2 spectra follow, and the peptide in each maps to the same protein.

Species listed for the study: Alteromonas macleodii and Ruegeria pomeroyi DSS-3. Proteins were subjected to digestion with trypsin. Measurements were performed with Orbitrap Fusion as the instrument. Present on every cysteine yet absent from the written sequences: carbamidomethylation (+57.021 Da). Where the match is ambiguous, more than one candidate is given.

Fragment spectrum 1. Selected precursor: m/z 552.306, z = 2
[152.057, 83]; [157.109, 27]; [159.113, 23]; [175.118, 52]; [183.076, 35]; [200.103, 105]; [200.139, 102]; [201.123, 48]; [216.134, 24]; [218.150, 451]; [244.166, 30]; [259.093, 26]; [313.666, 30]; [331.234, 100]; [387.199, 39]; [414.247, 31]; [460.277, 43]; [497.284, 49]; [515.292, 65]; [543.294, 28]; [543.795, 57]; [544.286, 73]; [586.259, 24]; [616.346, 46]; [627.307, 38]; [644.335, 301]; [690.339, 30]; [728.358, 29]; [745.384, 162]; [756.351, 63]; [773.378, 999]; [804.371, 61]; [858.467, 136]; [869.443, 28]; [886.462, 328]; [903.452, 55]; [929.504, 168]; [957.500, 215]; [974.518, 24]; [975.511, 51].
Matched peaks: y2 = 218.150 | y3 = 331.234 | y4 = 460.277 | b4 = 414.247 | b5 = 515.292 | b6 = 644.335 | b7 = 773.378 | b8 = 886.462 | b9 = 957.500 | y2-H2O = 200.139 | y2-NH3 = 201.123 | b5-H2O = 497.284 | b6-NH3 = 627.307 | b6-H2O++ = 313.666 | b7-NH3 = 756.351 | b8-NH3 = 869.443 | a7 = 745.384 | a8 = 858.467 | a9 = 929.504 | p-NH3++ = 543.795 | internal EE = 259.093
Sequence: RVSATEEIAK 99%

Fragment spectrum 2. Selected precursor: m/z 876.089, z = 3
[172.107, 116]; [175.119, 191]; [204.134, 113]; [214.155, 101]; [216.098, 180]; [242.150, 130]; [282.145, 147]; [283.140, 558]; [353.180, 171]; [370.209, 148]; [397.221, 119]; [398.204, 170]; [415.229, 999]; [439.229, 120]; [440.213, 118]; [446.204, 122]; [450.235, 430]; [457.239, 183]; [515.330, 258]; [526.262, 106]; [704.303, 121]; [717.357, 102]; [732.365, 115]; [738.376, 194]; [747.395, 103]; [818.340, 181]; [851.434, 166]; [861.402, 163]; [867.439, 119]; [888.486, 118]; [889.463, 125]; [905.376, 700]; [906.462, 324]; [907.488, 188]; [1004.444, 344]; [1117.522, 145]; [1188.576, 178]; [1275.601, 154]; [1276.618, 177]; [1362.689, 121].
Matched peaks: y2 = 204.134 | y4 = 415.229 | y6 = 704.303 | y7 = 818.340 | y8 = 905.376 | y9 = 1004.444 | y10 = 1117.522 | y11 = 1188.576 | y12 = 1275.601 | b2 = 242.150 | b3 = 370.209 | b4 = 457.239 | b7 = 738.376 | b9 = 906.462 | y4-H2O = 397.221 | y4-NH3 = 398.204 | y5-H2O = 526.262 | b3-NH3 = 353.180 | b4-H2O = 439.229 | b4-NH3 = 440.213 | a2 = 214.155 | internal QS = 216.098 | internal SPP = 282.145 | internal PGQ = 283.140 | internal PGQY = 446.204 | internal PPSPA = 450.235
Sequence: QLQSPPSPAPGQYSALVSNCEPNGK 99%

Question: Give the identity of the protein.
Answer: Uncharacterized protein (SPOA0123, Q5LLA3, Ruegeria pomeroyi).

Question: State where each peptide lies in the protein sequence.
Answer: QLQSPPSPAPGQYSALVSNCEPNGK (401-425), RVSATEEIAK (778-787).

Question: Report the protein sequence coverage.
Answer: They account for 35 of the protein's 986 residues (4%).